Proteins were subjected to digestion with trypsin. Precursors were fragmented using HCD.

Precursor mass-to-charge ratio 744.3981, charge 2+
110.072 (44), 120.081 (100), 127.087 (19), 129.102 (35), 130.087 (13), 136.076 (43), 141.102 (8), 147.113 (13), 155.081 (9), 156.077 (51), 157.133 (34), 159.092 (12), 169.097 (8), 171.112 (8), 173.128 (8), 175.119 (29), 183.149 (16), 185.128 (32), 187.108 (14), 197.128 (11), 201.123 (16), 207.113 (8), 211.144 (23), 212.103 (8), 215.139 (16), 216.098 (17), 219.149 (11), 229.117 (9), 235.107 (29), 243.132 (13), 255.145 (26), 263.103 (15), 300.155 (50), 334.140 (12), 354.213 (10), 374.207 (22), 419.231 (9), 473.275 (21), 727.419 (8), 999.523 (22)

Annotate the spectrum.
y1 +H (156.077), y2 +V (255.145), y3 +V (354.213), y6 +PLY (727.419), b2 +LA (185.128), b3 +D (300.155), a2 (157.133), PL-CO internal (183.149), PL internal (211.144), NT internal (216.098), DF-CO internal (235.107), DF internal (263.103), ADF internal (334.140), PLY internal (374.207), PLYV internal (473.275), imm H (110.072), imm F (120.081), imm Y (136.076)

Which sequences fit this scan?
LADFVNTPLYVVH (almost certain)